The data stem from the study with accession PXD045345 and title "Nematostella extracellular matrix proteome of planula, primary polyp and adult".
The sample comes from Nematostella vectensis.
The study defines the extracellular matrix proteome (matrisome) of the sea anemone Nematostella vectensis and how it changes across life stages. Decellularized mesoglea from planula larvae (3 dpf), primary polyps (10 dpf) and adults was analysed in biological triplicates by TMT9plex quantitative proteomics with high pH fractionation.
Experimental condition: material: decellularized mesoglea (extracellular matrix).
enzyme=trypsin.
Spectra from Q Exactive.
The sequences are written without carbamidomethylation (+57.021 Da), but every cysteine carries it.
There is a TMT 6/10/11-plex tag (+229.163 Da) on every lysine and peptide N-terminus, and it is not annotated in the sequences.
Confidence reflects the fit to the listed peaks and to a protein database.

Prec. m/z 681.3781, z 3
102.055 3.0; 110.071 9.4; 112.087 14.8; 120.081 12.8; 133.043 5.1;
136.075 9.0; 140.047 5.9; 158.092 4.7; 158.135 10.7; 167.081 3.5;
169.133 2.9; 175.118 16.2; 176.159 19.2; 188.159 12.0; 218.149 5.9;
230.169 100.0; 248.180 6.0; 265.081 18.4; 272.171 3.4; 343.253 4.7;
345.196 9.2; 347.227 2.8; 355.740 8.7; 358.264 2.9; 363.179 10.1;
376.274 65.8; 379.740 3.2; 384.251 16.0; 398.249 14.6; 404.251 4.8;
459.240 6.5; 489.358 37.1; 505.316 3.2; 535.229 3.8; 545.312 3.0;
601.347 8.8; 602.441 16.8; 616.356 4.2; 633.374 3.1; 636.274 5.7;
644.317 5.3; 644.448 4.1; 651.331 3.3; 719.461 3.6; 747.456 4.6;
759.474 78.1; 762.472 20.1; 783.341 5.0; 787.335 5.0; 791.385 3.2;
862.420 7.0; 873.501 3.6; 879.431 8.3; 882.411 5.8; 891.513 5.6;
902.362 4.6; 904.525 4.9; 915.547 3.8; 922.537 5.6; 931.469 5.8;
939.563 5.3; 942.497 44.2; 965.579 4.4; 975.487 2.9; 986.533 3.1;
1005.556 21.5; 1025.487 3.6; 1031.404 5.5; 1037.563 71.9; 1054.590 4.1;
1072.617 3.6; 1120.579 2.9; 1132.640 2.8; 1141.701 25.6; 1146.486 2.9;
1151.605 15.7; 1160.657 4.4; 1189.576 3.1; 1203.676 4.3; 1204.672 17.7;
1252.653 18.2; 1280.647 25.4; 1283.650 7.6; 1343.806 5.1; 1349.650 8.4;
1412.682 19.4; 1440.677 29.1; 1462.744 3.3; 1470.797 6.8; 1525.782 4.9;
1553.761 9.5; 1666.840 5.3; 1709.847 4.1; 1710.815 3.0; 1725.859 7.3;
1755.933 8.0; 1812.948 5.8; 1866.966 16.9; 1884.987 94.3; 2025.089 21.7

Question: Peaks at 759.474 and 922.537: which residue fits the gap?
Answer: The residue matching the gap of 163.063 is tyrosine (Y), residue mass 163.063.

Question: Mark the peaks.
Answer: 102.055 imm E; 133.043 imm C(cam); 136.075 imm Y; 230.169 intact tag; 358.264 y1-H2O; 376.274 y1; 489.358 y2; 602.441 y3; 644.448 b2; 759.474 b3; 762.472 y4; 873.501 y5-H2O; 891.513 y5; 904.525 b4-H2O; 922.537 b4; 1005.556 y6; 1037.563 b5; 1120.579 y7; 1151.605 b6; 1252.653 a7; 1280.647 b7; 1283.650 y8; 1412.682 a8; 1440.677 b8; 1553.761 b9; 1666.840 b10; 1755.933 y10

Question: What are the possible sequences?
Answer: GKDYDNECLLK (confidence 0.99)

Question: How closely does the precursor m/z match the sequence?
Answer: The theoretical value, m/z 681.3780, yields a relative error of +0.1 ppm.